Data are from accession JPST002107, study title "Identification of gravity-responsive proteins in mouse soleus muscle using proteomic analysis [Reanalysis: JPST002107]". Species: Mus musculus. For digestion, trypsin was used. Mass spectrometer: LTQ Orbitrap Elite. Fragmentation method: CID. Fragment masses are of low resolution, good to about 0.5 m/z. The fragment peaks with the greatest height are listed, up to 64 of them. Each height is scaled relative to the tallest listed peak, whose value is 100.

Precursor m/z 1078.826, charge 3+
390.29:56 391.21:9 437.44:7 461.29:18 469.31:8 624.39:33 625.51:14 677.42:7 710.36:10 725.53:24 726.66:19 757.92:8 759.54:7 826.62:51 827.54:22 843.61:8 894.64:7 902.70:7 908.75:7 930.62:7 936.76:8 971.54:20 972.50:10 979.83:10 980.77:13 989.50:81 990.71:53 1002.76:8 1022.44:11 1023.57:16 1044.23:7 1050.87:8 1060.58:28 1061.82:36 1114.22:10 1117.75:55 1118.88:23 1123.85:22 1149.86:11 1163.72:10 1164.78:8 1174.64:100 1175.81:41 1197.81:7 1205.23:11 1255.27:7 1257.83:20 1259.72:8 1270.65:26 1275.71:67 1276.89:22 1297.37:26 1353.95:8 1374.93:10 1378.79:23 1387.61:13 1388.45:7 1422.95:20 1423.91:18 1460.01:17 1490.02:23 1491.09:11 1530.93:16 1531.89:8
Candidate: AVC[+57.0215]TN[+0.9840]YKGEASDYATLDVTGGAYTTYASQR
Chance of being right: 75%
Observed mass: 3233.456 Da
Peak labels: 390.29 is y3 +SQR | 461.29 is y4 +A | 624.39 is y5 +Y | 725.53 is y6 +T | 826.62 is y7 +T | 989.50 is y8 +Y | 1060.58 is y9 +A | 1117.75 is y10 +G | 1174.64 is y11 +G | 1275.71 is y12 +T | 710.36 is b6 | 980.77 is b18(2+) | 1123.85 is b22(2+) | 1205.23 is b23(2+) +Y | 1387.61 is b26(2+) +TTY | 1530.93 is b29(2+) +ASQ | 843.61 is y16-18(2+) | 1297.37 is b25-18(2+) | 1378.79 is b26-18(2+) | 971.54 is y8-18 or b18-18(2+) | 391.21 is y3 M+1 | 625.51 is y5 M+1 | 827.54 is y7 M+1 | 1118.88 is y10 M+1 | 1175.81 is y11 M+1 | 1276.89 is y12 M+1